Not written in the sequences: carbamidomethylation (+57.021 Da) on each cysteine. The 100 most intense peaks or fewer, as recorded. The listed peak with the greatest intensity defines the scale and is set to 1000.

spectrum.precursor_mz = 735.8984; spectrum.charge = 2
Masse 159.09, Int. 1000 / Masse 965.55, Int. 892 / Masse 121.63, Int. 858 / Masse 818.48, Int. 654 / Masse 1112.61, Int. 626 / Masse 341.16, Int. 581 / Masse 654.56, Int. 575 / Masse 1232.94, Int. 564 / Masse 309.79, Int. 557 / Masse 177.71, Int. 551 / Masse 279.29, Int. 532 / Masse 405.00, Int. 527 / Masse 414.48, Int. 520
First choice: ATWFFLNFVLGR (prob. 90%)
Modified residues: none
Precursor error: +0.2 ppm
Bond coverage: 3 of 11
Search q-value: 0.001
Protein: PRISE-like Rossmann-fold domain-containing protein (ASPBRDRAFT_145639, A0A1L9UXZ7)
Residues: 345-356
Precursor neutral mass: 1469.782 Da
Stretches of unproven order: A1-W3, L6-R12
Annotated peaks: 159.09 immonium W | 341.16 b3-H2O | 818.48 y7 | 965.55 y8 | 1112.61 y9

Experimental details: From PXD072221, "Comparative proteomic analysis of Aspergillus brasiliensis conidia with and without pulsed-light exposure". Source species: Aspergillus brasiliensis CBS 101740. Conditions of this sample: strain: CBS 101740; material: conidia; treatment: untreated control; dose: 0 J/cm2. Digestion protease: trypsin. Source instrument: Q Exactive HF.